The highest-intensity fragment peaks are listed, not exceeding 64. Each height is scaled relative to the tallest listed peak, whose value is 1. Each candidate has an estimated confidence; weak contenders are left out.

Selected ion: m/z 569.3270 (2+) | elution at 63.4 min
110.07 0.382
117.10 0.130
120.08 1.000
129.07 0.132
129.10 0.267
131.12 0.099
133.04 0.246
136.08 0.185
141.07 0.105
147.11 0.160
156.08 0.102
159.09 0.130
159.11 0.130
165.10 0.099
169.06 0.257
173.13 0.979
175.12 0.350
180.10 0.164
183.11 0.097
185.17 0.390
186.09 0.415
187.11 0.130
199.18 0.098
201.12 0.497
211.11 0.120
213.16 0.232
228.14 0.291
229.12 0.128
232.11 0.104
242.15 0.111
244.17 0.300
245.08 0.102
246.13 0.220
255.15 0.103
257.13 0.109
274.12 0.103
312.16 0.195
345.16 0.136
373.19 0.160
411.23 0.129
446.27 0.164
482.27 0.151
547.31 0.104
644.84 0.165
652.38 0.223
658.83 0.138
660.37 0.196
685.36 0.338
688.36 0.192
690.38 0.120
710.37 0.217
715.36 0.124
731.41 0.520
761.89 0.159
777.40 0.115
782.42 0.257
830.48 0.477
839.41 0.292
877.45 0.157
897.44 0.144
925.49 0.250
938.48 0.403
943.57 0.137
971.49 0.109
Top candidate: VLC[Carbamidomethyl]LAVAVGHV (95%)
Mods: carbamidomethylation on C3 | Chemical formula: C51H88N14O13S | Monoisotopic mass: 1136.6376 Da | Cleavages seen: 7 of 10 | Source protein: Large ribosomal subunit protein uL1 (rpl10a, Q6PC69) | Protein positions: 161-171 | Organism: Danio rerio | Measured neutral mass: 1136.639 Da | Order not shown by the fragments: V1-L2, A5-V6, H10-V11
Peak assignments: 185.17 = a2, 110.07 = Imm-H, 925.49 = y9, 133.04 = Imm-C(cam), 213.16 = b2, 652.38 = y7, 312.16 = y3, 373.19 = b3, 482.27 = y5, 411.23 = y4, 255.15 = y2

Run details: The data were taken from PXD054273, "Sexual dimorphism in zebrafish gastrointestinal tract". The specimen is from Danio rerio. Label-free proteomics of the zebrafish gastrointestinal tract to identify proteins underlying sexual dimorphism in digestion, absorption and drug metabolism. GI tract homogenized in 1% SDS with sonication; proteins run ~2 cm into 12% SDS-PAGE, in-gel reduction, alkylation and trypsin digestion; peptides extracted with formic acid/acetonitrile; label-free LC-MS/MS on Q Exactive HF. Sample details: material: gastrointestinal tract. Digestion was done with trypsin. Run on Q Exactive HF, fragmented with HCD.